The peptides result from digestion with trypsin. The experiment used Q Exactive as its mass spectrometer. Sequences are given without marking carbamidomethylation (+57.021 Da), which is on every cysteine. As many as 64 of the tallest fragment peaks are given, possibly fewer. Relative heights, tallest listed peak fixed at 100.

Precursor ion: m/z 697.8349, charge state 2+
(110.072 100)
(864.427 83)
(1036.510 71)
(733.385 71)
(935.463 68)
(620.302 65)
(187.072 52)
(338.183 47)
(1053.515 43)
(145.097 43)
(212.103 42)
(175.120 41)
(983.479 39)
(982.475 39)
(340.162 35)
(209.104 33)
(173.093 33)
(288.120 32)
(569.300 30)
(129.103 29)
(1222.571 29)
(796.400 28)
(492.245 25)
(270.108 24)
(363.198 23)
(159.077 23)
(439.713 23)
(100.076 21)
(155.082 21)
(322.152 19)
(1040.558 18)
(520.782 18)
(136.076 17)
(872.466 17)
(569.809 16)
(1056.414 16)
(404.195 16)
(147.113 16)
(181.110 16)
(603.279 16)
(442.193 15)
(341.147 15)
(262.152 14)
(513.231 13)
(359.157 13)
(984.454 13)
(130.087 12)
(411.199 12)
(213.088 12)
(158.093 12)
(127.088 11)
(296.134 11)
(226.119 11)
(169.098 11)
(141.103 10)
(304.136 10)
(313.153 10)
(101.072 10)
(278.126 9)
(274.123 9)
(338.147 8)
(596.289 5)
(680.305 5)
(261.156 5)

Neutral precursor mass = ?
By the relation M = (m/z − 1.00728) × 2, M is 1393.655 Da.

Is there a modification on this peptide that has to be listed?
No, there is none to report.

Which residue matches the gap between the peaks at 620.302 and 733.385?
A gap of 113.083 fits leucine or isoleucine (L/I), residue mass 113.084.

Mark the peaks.
y1 +R	175.120
y2 +S	262.152
y3 +T	363.198
y4 +E	492.245
y5 +Q	620.302
y6 +I	733.385
y7 +M	864.427
y8 +A	935.463
y9 +T	1036.510
y11 +GE	1222.571
b2 +AT	173.093
b4 +GE	359.157
y1-NH3	158.093
y5-NH3	603.279
b2-H2O	155.082
b3-H2O	212.103
b4-H2O	341.147
b5-H2O	442.193
b6-H2O	513.231
a2	145.097
internal TG	159.077
internal GE	187.072
internal TGE-H2O	270.108
internal TGE	288.120
internal TAM	304.136
imm. Q	101.072

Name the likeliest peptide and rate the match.
ATGETAMIQETSR (confidence 99%)

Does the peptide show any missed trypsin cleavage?
No missed cleavages.

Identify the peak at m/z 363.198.
At m/z 363.198: y3, corresponding to the last 3 residues (TSR), charge 1+.

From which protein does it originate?
Cystathionine gamma-synthase (met-7, P38675), residues 218 to 230.

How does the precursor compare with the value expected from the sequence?
The deviation from the calculated m/z of 697.8326 is +3.2 ppm.